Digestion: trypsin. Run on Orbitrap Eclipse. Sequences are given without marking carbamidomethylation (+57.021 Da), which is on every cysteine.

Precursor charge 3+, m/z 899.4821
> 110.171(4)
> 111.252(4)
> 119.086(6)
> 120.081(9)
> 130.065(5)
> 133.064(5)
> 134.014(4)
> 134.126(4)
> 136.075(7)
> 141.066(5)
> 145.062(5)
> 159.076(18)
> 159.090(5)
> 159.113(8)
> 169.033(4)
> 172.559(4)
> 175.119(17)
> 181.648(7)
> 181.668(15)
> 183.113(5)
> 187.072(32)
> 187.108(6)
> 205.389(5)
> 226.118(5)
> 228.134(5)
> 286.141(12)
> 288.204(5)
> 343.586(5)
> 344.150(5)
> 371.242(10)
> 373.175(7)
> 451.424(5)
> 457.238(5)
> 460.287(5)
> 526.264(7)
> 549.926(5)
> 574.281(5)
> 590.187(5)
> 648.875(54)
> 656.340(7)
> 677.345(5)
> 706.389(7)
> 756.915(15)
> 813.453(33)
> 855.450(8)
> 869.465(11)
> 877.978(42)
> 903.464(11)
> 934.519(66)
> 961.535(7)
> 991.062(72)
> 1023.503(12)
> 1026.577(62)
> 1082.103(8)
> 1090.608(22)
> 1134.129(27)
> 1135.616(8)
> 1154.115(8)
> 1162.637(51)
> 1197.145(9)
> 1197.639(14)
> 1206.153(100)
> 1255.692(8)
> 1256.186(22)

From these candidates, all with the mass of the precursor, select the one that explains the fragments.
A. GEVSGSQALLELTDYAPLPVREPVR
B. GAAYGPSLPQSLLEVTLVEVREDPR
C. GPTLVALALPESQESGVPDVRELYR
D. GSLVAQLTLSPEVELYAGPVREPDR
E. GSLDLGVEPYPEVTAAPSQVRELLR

Answer: A, GEVSGSQALLELTDYAPLPVREPVR.

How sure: confident
What each peak is:
* 136.075 = immonium Y
* 145.062 = internal-SG
* 159.076 = a2
* 159.113 = internal-VS-CO
* 175.119 = y1
* 187.072 = b2
* 187.108 = internal-VS
* 286.141 = b3
* 371.242 = y3
* 373.175 = b4
* 648.875 = y11 2+
* 706.389 = y12 2+
* 756.915 = y13 2+
* 813.453 = y14 2+
* 869.465 = y15-NH3 2+
* 877.978 = y15 2+
* 934.519 = y16 2+
* 991.062 = y17 2+
* 1026.577 = y18 2+
* 1082.103 = y19-NH3 2+
* 1090.608 = y19 2+
* 1134.129 = y20 2+
* 1154.115 = y21-NH3 2+
* 1162.637 = y21 2+
* 1197.145 = y22-H2O 2+
* 1197.639 = y22-NH3 2+
* 1206.153 = y22 2+
* 1255.692 = y23 2+
* 1256.186 = y23 2+ isotope